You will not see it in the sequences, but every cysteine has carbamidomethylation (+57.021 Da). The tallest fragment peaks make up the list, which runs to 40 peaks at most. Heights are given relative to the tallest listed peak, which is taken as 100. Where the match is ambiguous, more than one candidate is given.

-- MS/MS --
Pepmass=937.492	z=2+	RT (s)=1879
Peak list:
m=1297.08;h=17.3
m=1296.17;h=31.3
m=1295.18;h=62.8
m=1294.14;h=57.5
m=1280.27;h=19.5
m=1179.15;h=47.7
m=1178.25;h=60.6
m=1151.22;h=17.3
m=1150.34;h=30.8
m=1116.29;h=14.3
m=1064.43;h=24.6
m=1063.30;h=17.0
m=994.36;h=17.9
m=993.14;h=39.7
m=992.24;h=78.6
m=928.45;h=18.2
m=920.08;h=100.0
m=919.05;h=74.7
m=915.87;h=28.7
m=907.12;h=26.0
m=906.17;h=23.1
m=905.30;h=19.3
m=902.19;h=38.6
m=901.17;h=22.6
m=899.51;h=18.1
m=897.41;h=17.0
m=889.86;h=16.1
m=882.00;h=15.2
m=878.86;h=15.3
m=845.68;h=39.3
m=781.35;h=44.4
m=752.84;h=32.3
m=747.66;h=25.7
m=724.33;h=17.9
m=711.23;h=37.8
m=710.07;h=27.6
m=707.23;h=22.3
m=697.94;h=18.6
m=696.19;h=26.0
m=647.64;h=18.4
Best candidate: LAQGPGAESAPAQPAAAAAPK 65%
Observed mass: 1872.969 Da
Ions assigned:
mz,ion
696.19,y8+
707.23,b8-NH3+
724.33,b8+
752.84,y17++
781.35,y18++
845.68,y19++
882.00,b10+
928.45,precursor-H2O++
992.24,y11+
993.14,y11+ M+1
1063.30,y12+
1150.34,y13+
1151.22,y13+ M+1
1178.25,b13+
1179.15,b13+ M+1

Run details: Proteolysis was carried out with trypsin. For these spectra the fragmentation method was CID. Fragments were measured at unit resolution, so match them within 0.5 m/z.